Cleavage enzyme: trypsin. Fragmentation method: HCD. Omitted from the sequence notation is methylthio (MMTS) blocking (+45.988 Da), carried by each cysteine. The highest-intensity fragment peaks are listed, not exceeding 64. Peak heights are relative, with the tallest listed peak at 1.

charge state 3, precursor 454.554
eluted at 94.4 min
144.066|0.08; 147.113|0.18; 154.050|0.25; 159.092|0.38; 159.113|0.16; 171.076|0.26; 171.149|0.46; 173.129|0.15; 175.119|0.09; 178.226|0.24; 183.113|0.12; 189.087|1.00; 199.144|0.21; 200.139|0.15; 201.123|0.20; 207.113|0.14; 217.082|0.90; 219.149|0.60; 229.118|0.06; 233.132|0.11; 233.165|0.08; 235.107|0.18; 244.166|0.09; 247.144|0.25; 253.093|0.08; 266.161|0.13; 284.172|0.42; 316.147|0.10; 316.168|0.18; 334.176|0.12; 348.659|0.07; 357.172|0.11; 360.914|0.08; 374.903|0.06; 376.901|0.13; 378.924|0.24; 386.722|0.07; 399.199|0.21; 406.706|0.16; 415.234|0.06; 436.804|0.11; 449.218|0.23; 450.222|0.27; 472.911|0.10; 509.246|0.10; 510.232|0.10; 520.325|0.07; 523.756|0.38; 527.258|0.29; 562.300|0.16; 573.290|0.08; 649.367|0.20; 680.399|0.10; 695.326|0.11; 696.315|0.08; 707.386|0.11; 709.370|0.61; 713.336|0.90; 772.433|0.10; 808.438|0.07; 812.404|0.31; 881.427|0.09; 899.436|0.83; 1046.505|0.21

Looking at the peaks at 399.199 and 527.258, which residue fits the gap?
Observed difference: 128.059. Matching residue: glutamine (Q). Residue mass: 128.059.

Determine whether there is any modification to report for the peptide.
None.

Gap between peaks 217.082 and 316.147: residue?
The gap comes to 99.065. The residue that fits is valine (V), residue mass 99.068.

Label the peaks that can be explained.
- y1+, 147.113
- y2+, 284.172
- y3+, 399.199
- y4+, 527.258
- y5+, 713.336
- y5++, 357.172
- y6+, 812.404
- y6++, 406.706
- y7+, 899.436
- y7++, 450.222
- y8+, 1046.505
- y8++, 523.756
- y9++, 573.290
- b2+, 217.082
- b3+, 316.147
- y2-H2O+, 266.161
- y4-H2O+, 509.246
- y4-NH3+, 510.232
- y5-H2O+, 695.326
- y5-NH3+, 696.315
- y5-NH3++, 348.659
- y7-H2O+, 881.427
- a2+, 189.087
- EV-CO internal, 201.123
- FS-CO internal, 207.113
- VF-CO internal, 219.149
- EV internal, 229.118
- FS internal, 235.107
- VF internal, 247.144
- DH internal, 253.093
- VFS-H2O internal, 316.168
- VFS internal, 334.176
- imm. W, 159.092

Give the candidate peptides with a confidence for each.
1. SEVFSVWQDHK: secure, 99%

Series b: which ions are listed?
b2 and b3.

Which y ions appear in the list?
y1, y2, y3, y4, y5, y6, y7, y8 and y9.

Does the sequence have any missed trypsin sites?
None present.